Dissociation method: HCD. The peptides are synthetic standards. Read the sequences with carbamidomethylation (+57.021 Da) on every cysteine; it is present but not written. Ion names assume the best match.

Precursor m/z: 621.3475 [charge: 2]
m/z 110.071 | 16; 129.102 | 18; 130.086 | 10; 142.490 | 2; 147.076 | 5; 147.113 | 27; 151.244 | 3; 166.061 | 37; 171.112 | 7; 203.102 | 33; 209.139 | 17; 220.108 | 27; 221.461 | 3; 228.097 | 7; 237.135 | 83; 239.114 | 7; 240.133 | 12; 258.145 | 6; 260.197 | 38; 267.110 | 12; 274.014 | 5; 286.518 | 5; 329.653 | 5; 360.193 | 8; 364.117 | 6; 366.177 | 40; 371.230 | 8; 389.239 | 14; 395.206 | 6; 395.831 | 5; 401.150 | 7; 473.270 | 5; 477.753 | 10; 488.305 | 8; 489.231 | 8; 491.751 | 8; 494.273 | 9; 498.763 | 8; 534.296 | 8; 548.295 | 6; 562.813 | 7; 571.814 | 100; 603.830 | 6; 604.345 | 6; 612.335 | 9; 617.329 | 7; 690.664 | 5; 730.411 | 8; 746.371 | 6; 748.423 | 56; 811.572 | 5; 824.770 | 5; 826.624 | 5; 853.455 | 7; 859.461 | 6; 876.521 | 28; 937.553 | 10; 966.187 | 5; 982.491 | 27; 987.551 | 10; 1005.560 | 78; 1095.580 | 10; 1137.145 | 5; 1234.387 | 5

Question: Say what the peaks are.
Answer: H immonium at 110.071 | y1-H2O at 129.102 | y1-NH3 at 130.086 | y1 at 147.113 | a2 at 209.139 | b2 at 237.135 | internal-HE-CO at 239.114 | internal-EK-H2O at 240.133 | internal-EK at 258.145 | y2 at 260.197 | internal-HE at 267.110 | internal-PYV at 360.193 | b3 at 366.177 | y3-H2O at 371.230 | y3 at 389.239 | internal-HEK at 395.206 | y4 at 488.305 | internal-PYVE at 489.231 | b8++ at 491.751 | b4 at 494.273 | b9++ at 548.295 | y9-H2O++ at 562.813 | y9++ at 571.814 | p-H2O++ at 612.335 | y6-H2O at 730.411 | y6 at 748.423 | b7 at 853.455 | y7 at 876.521 | b8 at 982.491 | y8-H2O at 987.551 | y8 at 1005.560 | b9 at 1095.580

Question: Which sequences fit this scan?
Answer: VHEKPYVELK
Chance of being right: 0.99